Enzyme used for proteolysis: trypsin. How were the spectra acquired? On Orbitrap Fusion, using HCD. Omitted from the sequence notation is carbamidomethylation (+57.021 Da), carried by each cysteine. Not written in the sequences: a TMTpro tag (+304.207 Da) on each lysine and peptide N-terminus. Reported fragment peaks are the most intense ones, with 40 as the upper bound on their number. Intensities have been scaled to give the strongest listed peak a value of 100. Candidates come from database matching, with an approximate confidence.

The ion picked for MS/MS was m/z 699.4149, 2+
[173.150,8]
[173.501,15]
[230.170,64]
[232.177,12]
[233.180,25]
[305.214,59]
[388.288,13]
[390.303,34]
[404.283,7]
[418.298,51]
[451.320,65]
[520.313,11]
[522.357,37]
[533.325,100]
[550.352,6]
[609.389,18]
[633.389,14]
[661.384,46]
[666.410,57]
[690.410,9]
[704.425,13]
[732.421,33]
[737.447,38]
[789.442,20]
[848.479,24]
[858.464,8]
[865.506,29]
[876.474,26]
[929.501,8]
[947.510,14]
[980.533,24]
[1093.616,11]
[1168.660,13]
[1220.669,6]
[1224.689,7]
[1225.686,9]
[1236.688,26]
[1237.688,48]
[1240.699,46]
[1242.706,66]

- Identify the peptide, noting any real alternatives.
  LDQAGSAK [confident]

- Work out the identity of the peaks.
  whole tag 305.214; a1 390.303; b1 418.298; y1 451.320; y2 522.357; b2 533.325; y3 609.389; a3 633.389; b3 661.384; y4 666.410; precursor-H2O++ 690.410; a4 704.425; b4 732.421; y5 737.447; b5 789.442; y6-NH3 848.479; b6-H2O 858.464; y6 865.506; b6 876.474; b7-H2O 929.501; b7 947.510; y7 980.533

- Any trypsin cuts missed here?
  Count: 0.